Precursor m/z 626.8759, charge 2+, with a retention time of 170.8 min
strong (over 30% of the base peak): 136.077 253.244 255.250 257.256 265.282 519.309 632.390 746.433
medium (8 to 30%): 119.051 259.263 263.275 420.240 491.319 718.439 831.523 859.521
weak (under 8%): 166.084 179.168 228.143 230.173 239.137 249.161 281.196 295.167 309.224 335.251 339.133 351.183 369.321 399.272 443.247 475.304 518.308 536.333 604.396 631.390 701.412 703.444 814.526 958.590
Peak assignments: 136.08 Y immonium, 295.17 y2, 420.24 b1, 491.32 a2, 519.31 b2, 604.40 a3, 632.39 b3, 718.44 a4, 746.43 b4, 831.52 a5, 859.52 b5, 958.59 b6
Plausible peptides:
1. (tmtpro)-DVLNLVYL (probable)
Monoisotopic mass: 1251.7399 Da
Mass error: -2.1 ppm
Cleavage: one end was not made by the enzyme

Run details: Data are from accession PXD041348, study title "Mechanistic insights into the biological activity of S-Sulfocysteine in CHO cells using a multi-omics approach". Source species: Cricetulus griseus. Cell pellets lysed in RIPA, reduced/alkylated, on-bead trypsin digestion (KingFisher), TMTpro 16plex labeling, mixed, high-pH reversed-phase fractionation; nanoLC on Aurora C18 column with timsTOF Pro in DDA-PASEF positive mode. Conditions of this sample: run type: fraction series; strain: CHO-K1 GS; material: cells; extract: tryptic peptides, high pH reversed-phase fraction; fraction: fraction 3. Proteolysis was carried out with trypsin. The instrument in this experiment was timsTOF Pro.